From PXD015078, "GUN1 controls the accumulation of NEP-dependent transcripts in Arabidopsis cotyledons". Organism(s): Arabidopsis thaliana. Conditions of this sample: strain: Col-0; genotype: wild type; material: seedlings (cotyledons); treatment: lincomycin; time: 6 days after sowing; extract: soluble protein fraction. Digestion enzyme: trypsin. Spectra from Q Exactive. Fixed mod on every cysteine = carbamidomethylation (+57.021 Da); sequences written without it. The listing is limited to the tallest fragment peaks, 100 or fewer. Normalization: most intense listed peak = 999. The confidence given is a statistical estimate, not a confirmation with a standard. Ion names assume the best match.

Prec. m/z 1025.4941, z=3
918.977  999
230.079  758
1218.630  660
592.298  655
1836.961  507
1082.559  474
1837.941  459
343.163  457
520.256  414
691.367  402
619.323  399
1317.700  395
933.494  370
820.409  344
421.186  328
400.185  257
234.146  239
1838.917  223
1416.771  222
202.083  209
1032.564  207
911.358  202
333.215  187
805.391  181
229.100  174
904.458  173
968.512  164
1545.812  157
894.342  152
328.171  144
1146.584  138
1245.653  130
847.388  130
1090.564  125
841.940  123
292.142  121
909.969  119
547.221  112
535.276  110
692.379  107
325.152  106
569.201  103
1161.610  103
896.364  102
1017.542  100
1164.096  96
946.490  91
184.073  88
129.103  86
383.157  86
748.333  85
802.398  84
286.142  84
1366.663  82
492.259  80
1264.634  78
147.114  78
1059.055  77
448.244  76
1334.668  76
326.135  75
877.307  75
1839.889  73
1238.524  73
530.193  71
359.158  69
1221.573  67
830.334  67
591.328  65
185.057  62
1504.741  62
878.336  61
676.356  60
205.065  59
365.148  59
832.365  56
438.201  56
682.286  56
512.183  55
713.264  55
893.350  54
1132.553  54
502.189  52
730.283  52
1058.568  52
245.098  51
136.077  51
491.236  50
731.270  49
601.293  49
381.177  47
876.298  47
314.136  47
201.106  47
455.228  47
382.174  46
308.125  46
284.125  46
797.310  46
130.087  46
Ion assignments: 129.103 = y1-H2O | 130.087 = y1-NH3 | 136.077 = immonium Y | 147.114 = y1 | 201.106 = int. PM-CO | 202.083 = a2 | 205.065 = int. GM(ox) | 229.100 = int. PM | 230.079 = b2 | 234.146 = y2 | 286.142 = int. DLG | 292.142 = int. PGH | 325.152 = b3-H2O | 326.135 = b3-NH3 | 328.171 = int. PMV | 333.215 = y3 | 343.163 = b3 | 359.158 = int. VGSD | 365.148 = int. SNY | 382.174 = b4-H2O | 383.157 = b4-NH3 | 400.185 = b4 | 421.186 = int. PGHE | 448.244 = y4 | 491.236 = int. YPMV | 512.183 = int. M(ox)SNY | 520.256 = int. PGHEV | 530.193 = b5-NH3 | 535.276 = y5 | 547.221 = b5 | 592.298 = y6 | 619.323 = int. PGHEVV | 691.367 = y7 | 730.283 = b7-H2O | 731.270 = b7-NH3 | 802.398 = y8-H2O | 820.409 = y8 | 841.940 = y16 2+ | 893.350 = b8-H2O | 894.342 = b8-NH3 | 909.969 = y18-H2O 2+ | 911.358 = b8 | 918.977 = y18 2+ | 933.494 = y9 | 968.512 = y19 2+ | 1032.564 = y10 | 1082.559 = y21 2+ | 1161.610 = y11 | 1164.096 = y22 2+ | 1218.630 = y12 | 1238.524 = b11 | 1264.634 = y24 2+ | 1317.700 = y13 | 1334.668 = y26-CH4SO 2+ | 1366.663 = y26 2+ | 1416.771 = y14 | 1545.812 = y15 | 1836.961 = y18
Candidates, best first:
* NDLGM(ox)SNYPMVPGHEVVGEVLEVGSDVSK [99%]
Chemical formula: C131H208N34O47S2
Theoretical neutral mass: 3073.4373 Da
Error: +7.5 ppm
Cleavages seen: 24 of 28
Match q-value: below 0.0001
Order taken from the database: N1-D2, S6-N7, P9-M10, P12-G13